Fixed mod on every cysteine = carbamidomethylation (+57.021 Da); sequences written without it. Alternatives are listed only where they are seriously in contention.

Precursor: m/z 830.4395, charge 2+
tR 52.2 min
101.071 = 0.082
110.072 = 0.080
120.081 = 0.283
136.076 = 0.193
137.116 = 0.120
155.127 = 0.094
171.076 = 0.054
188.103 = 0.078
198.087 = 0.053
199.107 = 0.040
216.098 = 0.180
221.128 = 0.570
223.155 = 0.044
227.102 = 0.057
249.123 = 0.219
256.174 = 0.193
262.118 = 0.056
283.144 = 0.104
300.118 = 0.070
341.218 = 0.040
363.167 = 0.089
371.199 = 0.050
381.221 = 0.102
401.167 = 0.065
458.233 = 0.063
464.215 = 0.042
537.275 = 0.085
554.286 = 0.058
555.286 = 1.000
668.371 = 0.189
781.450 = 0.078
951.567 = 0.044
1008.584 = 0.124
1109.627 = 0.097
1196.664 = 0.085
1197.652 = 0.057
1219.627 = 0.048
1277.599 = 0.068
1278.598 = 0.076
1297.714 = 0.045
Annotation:
- y1+ +K(+8.01), 155.127
- y2+ +T, 256.174
- y3+ +D, 371.199
- y4+ +S, 458.233
- y5+ +P, 555.286
- y6+ +L, 668.371
- y7+ +L, 781.450
- y9+ +GL, 951.567
- y10+ +G, 1008.584
- y11+ +T, 1109.627
- y12+ +S, 1196.664
- y13+ +T, 1297.714
- b2+ +TF, 249.123
- b3+ +N, 363.167
- b4+ +T, 464.215
- y1-H2O+, 137.116
- y5-H2O+, 537.275
- a2+, 221.128
- internal NT-CO, 188.103
- internal NT-H2O, 198.087
- internal NT, 216.098
- internal FN, 262.118
- internal PSD, 300.118
- internal GGLL, 341.218
- internal PSDT, 401.167
- immonium F, 120.081
Interpretation: TFNTSTGGLLLPSDTK(+8.01) (confidence 99%)
Elemental formula: C66[13C]6H118N16[15N]2O26
Monoisotopic mass: 1658.8607 Da
Precursor mass error: +2.3 ppm
Intensity explained: 79%
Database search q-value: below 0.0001
From protein: X-ray repair cross-complementing protein 6 (XRCC6, P12956)
Organism: Homo sapiens
Order not shown by the fragments: T1-F2, G8-L9

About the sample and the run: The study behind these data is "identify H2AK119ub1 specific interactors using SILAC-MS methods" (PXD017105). This sample is of Homo sapiens origin. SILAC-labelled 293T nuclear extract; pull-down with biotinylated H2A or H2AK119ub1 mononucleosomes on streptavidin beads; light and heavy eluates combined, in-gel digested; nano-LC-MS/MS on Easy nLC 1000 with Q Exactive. Experimental condition: strain: HEK293T; material: nuclear extract pull-down; extract: mononucleosome pull-down, in-gel digest; bait: H2AK119ub1 mononucleosome and unmodified H2A mononucleosome mixed. Proteins were cut into peptides with trypsin. How were the spectra acquired? On Q Exactive, using HCD.